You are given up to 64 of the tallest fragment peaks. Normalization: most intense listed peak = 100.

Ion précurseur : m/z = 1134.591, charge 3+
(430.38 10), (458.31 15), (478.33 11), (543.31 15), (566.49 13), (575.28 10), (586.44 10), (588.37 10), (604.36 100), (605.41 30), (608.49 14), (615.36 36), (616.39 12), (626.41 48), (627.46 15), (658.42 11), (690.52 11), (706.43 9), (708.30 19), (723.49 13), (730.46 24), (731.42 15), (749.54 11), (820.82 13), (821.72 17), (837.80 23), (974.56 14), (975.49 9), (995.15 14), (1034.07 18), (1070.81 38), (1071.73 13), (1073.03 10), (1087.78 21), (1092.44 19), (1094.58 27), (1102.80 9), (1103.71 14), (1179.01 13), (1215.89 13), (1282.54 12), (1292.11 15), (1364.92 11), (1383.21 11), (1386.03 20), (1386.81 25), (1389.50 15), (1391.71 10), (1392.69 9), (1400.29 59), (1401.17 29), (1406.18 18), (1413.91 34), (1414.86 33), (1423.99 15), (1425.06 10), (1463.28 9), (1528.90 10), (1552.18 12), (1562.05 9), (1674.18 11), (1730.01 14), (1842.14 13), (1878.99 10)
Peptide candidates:
#1 AVGHLDDLPGTLSDLSDLHAHKLRVDPVNFK plus a sodium ion in place of a proton (+21.982 Da), site not determined [tentative, 40%]
Fragment ions: 604.36 y5 | 974.56 y8 +RVD | 1087.78 y9 +L | 1215.89 y10 +K | 608.49 y10(2+) | 1423.99 y12 +AH | 1674.18 y14 +LH | 837.80 y14(2+) | 626.41 y16(3+) +SD | 995.15 y17(2+) +L | 821.72 y22(3+) | 478.33 b5 | 615.36 b6 +D[+21.9819] | 730.46 b7 +D | 1413.91 b14 | 1842.14 b18 | 586.44 y5-H2O | 1070.81 y9-NH3 | 605.41 y5 M+1 | 616.39 b6 M+1 | 731.42 b7 M+1 | 975.49 y8 M+1 | 1071.73 y9-NH3 M+1 | 1414.86 b14 M+1 | 1425.06 y12 M+1

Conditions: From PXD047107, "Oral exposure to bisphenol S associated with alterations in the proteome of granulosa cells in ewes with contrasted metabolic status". Source species: Ovis aries. Sample details: strain: Ile-de-France; material: granulosa cells from preovulatory follicles; fraction: gel band 4. Proteins were cut into peptides with trypsin. Data acquired on LTQ Orbitrap Velos. Expect fragment mass errors of up to 0.5 m/z.